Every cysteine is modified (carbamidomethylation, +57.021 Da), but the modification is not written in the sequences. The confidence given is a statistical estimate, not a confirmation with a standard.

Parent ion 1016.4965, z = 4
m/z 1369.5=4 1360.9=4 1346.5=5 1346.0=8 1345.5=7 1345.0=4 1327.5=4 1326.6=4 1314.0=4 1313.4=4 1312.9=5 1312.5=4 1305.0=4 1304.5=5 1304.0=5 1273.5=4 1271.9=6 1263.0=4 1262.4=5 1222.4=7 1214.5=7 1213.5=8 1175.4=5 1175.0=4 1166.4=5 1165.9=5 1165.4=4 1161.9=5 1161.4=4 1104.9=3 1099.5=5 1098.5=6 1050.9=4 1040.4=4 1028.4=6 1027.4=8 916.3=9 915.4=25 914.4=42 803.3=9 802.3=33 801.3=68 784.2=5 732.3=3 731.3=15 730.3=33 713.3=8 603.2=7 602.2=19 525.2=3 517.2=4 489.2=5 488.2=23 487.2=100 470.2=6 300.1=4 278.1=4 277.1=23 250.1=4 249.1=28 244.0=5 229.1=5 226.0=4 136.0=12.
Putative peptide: YLFTSESVTEGHPDKICDQISDTIIDAILAQDPQSR
P(correct): 99%
Modified residues: only the fixed ones; Formula: C175H276N46O63S; Theoretical neutral mass: 4061.9528 Da; From protein: S-adenosylmethionine synthase (metK, Q10VU5); Measured neutral mass: 4061.957 Da; Order taken from the database: Y1-L2, F3-T4, S5-T23, P33-R36
Matched peaks: 136.0 immonium Y; 249.1 a2; 277.1 b2; 470.2 y4-NH3; 487.2 y4; 488.2 y4 isotope; 525.2 b4; 602.2 y5; 603.2 y5 isotope; 713.3 y6-NH3 or a6; 730.3 y6; 731.3 y6 isotope; 801.3 y7; 802.3 y7 isotope; 914.4 y8; 915.4 y8 isotope; 1027.4 y9; 1098.5 y10; 1099.5 y10 isotope; 1213.5 y11; 1312.5 b23++; 1326.6 y12; 1327.5 y12 isotope

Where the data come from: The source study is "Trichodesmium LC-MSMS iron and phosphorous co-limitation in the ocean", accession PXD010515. The sample originates from Trichodesmium erythraeum IMS101. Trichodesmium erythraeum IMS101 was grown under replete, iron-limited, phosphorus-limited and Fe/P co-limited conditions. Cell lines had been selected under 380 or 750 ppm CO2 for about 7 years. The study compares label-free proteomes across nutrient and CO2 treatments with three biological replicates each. The sample: strain: IMS101. Peptides were generated by digestion with trypsin. Instrument | Orbitrap Fusion. Low-resolution MS/MS; allow 0.5 m/z on fragment masses.